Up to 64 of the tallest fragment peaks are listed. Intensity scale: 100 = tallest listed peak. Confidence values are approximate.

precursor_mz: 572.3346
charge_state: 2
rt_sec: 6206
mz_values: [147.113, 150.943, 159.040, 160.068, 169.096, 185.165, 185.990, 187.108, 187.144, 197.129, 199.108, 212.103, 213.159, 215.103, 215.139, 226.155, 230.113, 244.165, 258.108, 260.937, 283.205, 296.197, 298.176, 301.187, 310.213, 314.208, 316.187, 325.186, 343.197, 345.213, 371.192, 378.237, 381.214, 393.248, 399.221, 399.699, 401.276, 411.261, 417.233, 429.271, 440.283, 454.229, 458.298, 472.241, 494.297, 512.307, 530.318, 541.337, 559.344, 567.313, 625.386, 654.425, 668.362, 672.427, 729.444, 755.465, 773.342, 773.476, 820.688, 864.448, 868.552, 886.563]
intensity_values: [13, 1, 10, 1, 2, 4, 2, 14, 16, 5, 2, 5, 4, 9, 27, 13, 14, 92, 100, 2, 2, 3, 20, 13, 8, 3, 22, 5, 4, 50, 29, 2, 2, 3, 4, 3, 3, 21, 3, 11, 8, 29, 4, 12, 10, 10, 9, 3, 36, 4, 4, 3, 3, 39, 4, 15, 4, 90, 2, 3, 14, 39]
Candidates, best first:
* (carb)-DVLTITLTPK (fairly confident)
Formula: C51H90N12O17; Calculated mass: 1142.6547 Da; Error: -0.0 ppm; Share of listed intensity explained: 83%; Bonds covered: 9 of 9; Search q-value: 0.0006; Neutral mass: 1142.655 Da
Ions assigned:
258.11 → b2
244.17 → y2
773.48 → y7
345.21 → y3
672.43 → y6
886.56 → y8
559.34 → y5
454.23 → b4-H2O
371.19 → b3
215.14 → int LT
316.19 → int TIT
298.18 → int TIT-H2O
187.14 → int LT-CO
755.47 → y7-H2O
230.11 → a2
868.55 → y8-H2O
226.16 → y2-H2O
147.11 → y1
472.24 → b4
429.27 → int LTIT
159.04 → b1
440.28 → y4-H2O
197.13 → int LT-H2O
185.17 → int VL-CO
458.30 → y4
567.31 → b5-H2O
343.20 → a3
213.16 → int VL
296.20 → int VLT-H2O
314.21 → int VLT
668.36 → b6-H2O
654.43 → y6-H2O
541.34 → y5-H2O
378.24 → y7-H2O²⁺
199.11 → int TP

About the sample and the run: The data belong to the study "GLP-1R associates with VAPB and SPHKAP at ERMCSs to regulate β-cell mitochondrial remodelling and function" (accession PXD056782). This one is from Rattus norvegicus. Sample conditions: material: beta cell line (insulinoma cells); extract: anti-FLAG co-immunoprecipitate, on-bead tryptic digest. The sample was digested using trypsin. Setup: Q Exactive, HCD.